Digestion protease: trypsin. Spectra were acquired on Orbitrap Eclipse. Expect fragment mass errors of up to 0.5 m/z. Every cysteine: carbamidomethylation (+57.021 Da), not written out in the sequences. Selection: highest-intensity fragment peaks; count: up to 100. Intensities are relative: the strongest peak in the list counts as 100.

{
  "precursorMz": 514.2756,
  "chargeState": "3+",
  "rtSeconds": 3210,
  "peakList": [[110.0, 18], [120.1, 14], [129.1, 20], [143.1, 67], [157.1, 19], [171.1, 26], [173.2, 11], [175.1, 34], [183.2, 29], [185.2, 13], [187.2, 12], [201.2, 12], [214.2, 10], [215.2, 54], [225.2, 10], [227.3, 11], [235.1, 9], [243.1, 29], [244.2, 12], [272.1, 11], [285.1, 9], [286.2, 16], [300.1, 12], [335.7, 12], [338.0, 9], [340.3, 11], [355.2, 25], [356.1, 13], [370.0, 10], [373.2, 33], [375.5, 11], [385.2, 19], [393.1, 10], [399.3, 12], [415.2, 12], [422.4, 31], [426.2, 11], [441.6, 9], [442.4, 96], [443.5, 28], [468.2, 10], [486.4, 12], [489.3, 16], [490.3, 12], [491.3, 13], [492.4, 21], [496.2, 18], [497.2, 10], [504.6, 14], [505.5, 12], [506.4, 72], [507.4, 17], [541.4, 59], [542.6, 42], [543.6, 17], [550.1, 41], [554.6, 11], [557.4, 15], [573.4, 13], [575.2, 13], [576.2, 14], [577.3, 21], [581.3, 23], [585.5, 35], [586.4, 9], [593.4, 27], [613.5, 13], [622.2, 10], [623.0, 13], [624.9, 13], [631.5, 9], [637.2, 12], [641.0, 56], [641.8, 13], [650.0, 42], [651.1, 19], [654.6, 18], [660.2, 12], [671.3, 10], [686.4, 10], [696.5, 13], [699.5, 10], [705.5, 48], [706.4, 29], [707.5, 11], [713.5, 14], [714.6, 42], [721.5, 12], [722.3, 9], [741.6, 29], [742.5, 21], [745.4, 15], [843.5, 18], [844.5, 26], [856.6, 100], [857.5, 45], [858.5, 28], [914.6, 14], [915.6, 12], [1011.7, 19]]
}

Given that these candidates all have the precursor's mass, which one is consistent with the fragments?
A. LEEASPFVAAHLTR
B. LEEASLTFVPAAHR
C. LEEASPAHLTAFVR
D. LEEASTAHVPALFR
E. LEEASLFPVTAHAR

C, namely LEEASPAHLTAFVR. Series b and y, matched ions: 11 for A, 11 for B, 15 for C, 10 for D and 11 for E.

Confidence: 0.99
Peak labels: 110.0 imm(H), 120.1 imm(F), 157.1 y1-H2O+, 175.1 y1+, 215.2 a2+, 243.1 b2+, 422.4 y7++, 492.4 y4+, 506.4 y9++, 550.1 y10++, 585.5 y11++, 593.4 y5+, 650.0 y12++, 706.4 y6+, 707.5 y6+ isotope, 714.6 y13++, 843.5 y7+, 914.6 y8+, 1011.7 y9+